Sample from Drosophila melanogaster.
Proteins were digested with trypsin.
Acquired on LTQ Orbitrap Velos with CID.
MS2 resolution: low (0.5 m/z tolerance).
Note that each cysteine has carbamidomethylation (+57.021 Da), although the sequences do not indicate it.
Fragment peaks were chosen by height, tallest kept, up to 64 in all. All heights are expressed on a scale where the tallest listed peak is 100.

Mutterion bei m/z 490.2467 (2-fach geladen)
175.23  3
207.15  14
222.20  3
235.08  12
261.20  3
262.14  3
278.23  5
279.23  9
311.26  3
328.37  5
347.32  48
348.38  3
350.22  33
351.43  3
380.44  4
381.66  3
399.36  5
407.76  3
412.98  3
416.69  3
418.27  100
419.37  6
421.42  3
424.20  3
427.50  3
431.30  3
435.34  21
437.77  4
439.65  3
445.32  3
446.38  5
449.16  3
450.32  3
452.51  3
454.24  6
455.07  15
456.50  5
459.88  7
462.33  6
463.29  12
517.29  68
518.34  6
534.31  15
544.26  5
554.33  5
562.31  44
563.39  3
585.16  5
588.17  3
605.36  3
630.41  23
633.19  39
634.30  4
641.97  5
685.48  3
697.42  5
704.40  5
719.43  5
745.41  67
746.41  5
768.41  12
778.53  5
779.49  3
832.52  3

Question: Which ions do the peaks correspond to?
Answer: 175.23 y1 +R, 347.32 y3 +GD, 418.27 y4 +A, 517.29 y5 +V, 630.41 y6 +L, 745.41 y7 +D, 455.07 y8^2 +Y, 235.08 b2 +AY, 350.22 b3 +D, 463.29 b4 +L, 562.31 b5 +V, 445.32 b4-H2O, 544.26 b5-H2O, 207.15 a2, 435.34 a4, 534.31 a5, 605.36 a6, 419.37 y4 M+1, 518.34 y5 M+1, 563.39 b5 M+1, 746.41 y7 M+1

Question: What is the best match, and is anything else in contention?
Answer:
- AYDLVAGDR	99%

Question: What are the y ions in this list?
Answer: y1, y3, y4, y5, y6, y7 and y8.

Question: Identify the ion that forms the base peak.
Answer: m/z 418.27 represents y4, namely the last 4 residues (AGDR), charge 1+.

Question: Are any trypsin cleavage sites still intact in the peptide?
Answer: Zero.